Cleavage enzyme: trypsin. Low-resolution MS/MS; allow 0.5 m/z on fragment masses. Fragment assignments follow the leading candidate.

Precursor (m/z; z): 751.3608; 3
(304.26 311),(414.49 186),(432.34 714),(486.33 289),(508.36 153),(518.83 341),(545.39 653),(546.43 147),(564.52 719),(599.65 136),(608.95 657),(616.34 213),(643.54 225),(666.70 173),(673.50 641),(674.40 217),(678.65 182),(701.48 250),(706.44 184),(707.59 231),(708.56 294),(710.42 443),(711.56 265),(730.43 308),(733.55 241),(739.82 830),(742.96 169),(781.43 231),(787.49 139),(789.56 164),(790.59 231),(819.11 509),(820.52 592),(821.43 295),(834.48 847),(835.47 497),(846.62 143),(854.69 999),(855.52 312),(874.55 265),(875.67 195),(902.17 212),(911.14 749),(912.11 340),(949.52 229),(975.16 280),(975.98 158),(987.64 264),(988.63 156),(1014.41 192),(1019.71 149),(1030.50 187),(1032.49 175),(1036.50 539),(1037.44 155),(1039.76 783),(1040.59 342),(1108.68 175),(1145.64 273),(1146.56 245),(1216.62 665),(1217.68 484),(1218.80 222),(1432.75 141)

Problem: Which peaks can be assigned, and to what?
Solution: 304.26 is y2+ +ER, 432.34 is y3+ +Q, 545.39 is y4+ +L, 616.34 is y5+ +A, 673.50 is y6+ +G, 820.52 is y7+ +M(ox), 949.52 is y8+ +E, 1036.50 is y9+ +S, 518.83 is y9++, 486.33 is b5+, 706.44 is b7+ +GY, 834.48 is b8+ +Q, 1032.49 is b10+ +PT, 1145.64 is b11+ +L, 1216.62 is b12+ +A, 608.95 is b12++, 1432.75 is b14+ +SE, 790.59 is b15++ +M(ox), 819.11 is b16++ +G, 854.69 is b17++ +A, 911.14 is b18++ +L, 975.16 is b19++ +Q, 1039.76 is b20++ +E, 846.62 is y15-H2O++, 564.52 is b11-H2O++, 643.54 is b13-H2O++, 781.43 is b15-H2O++, 902.17 is b18-H2O++, 546.43 is y4+ isotope, 674.40 is y6+ isotope, 821.43 is y7+ isotope, 835.47 is b8+ isotope, 1037.44 is y9+ isotope, 1146.56 is b11+ isotope, 1217.68 is b12+ isotope

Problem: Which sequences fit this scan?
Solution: MPSAVGYQPTLASEM(ox)GALQER - secure

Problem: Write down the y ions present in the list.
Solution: y2, y3, y4, y5, y6, y7, y8 and y9.